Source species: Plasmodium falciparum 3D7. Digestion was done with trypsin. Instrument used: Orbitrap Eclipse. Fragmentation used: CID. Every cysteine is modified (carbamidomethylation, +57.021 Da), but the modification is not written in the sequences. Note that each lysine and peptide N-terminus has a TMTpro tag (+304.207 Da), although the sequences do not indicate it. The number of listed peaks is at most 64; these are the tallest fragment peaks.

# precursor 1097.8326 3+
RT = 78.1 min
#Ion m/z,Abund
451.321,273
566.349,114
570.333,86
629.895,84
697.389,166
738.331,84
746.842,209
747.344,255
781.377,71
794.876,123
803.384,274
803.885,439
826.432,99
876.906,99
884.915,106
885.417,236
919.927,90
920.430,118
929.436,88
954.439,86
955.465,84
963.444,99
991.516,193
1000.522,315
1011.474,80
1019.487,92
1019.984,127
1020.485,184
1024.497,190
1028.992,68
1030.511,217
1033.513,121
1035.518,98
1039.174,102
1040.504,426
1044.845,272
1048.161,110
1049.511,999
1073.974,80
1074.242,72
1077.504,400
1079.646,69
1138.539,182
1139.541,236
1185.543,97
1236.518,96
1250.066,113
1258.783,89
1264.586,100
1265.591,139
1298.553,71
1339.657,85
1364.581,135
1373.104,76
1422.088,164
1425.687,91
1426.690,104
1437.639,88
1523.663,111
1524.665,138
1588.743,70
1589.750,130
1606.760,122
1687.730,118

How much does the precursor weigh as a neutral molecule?
Evaluating 3 × (m/z − 1.00728) gives 3290.476 Da.

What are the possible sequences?
QHSNTYNDNNIYSSLNS(ph)EEMDK (fairly confident, 95%)

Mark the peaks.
{"y1": 451.32, "y2": 566.35, "b2": 570.33, "y3": 697.39, "b10-NH3^2": 738.33, "b10^2": 746.84, "b10^2 isotope": 747.34, "b11-NH3^2": 794.88, "b11^2": 803.38, "b11^2 isotope": 803.89, "y4": 826.43, "b12^2": 884.92, "b13-NH3^2": 919.93, "b13-NH3^2 isotope": 920.43, "y5": 955.47, "b15-H2O^2": 1019.49, "b15-NH3^2": 1019.98, "b15-NH3^2 isotope": 1020.49, "y6-H3PO4": 1024.50, "b6": 1035.52, "y7-H3PO4": 1138.54, "y7-H3PO4 isotope": 1139.54, "y7": 1236.52, "b8": 1264.59, "b8 isotope": 1265.59, "y10-H3PO4": 1425.69, "y10-H3PO4 isotope": 1426.69, "y10": 1523.66, "y10 isotope": 1524.67, "b11-NH3": 1588.74, "b11-NH3 isotope": 1589.75}

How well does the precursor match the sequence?
Compared with the calculated m/z (1097.8301), the error amounts to +2.3 ppm.